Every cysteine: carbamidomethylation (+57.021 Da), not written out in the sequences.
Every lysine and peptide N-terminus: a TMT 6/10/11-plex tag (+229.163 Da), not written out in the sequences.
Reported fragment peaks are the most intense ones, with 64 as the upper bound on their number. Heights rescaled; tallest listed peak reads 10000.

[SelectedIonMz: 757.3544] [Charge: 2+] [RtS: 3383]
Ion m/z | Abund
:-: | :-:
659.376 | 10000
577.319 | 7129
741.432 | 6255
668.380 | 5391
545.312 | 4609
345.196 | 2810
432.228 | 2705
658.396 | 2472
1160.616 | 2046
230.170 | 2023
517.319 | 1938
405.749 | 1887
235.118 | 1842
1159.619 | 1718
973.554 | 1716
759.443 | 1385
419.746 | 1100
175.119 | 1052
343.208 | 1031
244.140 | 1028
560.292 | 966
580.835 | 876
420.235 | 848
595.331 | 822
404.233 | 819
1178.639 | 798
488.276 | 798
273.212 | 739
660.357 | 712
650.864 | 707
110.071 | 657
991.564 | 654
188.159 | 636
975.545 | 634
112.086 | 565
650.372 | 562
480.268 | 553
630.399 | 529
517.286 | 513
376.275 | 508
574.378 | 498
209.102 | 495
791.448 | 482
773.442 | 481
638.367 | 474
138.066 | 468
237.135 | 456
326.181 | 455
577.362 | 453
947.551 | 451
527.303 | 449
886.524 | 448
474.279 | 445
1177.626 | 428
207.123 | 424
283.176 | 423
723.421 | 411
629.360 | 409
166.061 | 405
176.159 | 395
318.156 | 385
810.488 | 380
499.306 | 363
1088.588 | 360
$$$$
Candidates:
- DSLIT[Phospho]PHVS[Phospho]R (0.99)
Molecular formula: C56[13C]4H103N16[15N]O24P2
Monoisotopic mass: 1512.6942 Da
Mass error: +0.1 ppm
Explained intensity: 48%
Cleavages seen: 5 of 9
Neutral mass: 1512.694 Da
Labelled peaks:
577.319  y5-H3PO4
741.432  b5-H3PO4
545.312  b3
345.196  b1
432.228  b2
658.396  b4
230.170  intact tag
517.319  a3
235.118  internal-PH
175.119  y1
343.208  y3-H3PO4
244.140  y2-H3PO4
404.233  a2
488.276  b7-H3PO4++
110.071  immonium H
975.545  b7-H3PO4
112.086  immonium R-NH3
480.268  y4-H3PO4
630.399  a4
237.135  internal-HV
527.303  b3-H2O
207.123  internal-PH-CO

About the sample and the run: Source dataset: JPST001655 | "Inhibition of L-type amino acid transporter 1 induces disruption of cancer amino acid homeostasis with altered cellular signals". Sample organism: Homo sapiens. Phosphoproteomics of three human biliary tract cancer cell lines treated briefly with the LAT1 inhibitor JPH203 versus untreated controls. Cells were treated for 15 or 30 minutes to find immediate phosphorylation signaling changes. Sample details: material: biliary tract cancer cells; strain: KKU-100; time: 30 min; extract: Fe(III)-IMAC phosphopeptide enrichment. Digest: trypsin. For these measurements the instrument was Q Exactive.